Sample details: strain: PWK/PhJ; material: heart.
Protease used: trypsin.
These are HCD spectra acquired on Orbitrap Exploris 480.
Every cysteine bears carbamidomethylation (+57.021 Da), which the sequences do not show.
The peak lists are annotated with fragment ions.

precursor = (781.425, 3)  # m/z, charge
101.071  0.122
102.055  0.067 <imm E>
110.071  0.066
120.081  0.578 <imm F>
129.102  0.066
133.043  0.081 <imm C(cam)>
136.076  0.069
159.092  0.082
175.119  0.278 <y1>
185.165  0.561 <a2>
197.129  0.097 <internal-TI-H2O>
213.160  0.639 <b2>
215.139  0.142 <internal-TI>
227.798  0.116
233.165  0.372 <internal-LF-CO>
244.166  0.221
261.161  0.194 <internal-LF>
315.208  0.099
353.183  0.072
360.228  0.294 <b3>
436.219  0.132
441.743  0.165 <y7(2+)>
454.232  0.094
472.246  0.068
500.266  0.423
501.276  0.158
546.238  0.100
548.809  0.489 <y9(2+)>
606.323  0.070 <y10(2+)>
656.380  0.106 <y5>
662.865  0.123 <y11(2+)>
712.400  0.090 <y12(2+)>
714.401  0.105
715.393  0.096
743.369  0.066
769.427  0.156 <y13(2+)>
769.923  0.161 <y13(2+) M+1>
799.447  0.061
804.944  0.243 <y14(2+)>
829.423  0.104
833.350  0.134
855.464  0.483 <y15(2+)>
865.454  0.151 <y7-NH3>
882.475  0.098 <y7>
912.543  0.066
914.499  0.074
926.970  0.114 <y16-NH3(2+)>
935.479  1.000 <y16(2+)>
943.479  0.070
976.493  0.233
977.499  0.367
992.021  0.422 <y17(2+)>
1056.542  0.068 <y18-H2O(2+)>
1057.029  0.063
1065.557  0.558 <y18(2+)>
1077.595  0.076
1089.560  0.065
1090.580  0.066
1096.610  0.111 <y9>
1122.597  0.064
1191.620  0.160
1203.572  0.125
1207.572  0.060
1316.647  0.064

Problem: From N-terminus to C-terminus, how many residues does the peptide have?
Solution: 20 residues in total.

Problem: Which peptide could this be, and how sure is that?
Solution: VLFICTANVIDTIPEPLRDR
Posterior probability: 0.99